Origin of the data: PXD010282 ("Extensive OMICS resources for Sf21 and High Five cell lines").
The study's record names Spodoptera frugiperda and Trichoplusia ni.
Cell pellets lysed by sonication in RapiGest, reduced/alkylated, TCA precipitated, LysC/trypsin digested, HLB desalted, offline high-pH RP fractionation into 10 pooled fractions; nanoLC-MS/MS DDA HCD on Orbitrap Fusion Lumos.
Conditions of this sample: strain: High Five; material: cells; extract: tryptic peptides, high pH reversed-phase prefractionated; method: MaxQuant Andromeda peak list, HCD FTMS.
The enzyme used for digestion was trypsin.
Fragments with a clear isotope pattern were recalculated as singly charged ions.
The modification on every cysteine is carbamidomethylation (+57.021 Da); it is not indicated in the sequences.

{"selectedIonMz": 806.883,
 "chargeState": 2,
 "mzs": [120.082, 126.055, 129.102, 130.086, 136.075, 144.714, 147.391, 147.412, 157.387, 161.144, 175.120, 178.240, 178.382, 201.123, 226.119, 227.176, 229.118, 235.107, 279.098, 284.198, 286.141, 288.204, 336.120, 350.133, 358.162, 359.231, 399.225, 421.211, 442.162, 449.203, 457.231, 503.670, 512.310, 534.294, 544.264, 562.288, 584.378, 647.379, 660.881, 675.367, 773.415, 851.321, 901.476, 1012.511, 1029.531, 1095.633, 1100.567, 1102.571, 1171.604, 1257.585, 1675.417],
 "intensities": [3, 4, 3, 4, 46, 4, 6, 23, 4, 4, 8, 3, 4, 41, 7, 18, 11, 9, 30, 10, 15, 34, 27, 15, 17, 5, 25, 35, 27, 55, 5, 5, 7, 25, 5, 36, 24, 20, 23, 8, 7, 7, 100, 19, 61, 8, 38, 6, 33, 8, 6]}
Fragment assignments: y1 +R at 175.120, y2 +L at 288.204, y6 at 773.415, y8 +GA at 901.476, y9 +Q at 1029.531, y10 +A at 1100.567, y11 +A at 1171.604, b2 +YD at 279.098, b3 +Y at 442.162, y9-NH3 at 1012.511, internal LD-CO at 201.123, internal LD at 229.118, internal YA at 235.107, internal DYA at 350.133, internal ELD at 358.162, imm Y at 136.075
Suggested sequence: YDYAAQGAQELDLR
Reliability: confident, 99%
Molecular formula: C70H105N19O25 | Matched intensity: 52% | Backbone bonds with an ion: 8 of 13 | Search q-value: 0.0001 | Measured neutral mass: 1611.751 Da | Stretches of unproven order: Y1-D2, G7-A8, Q9-D12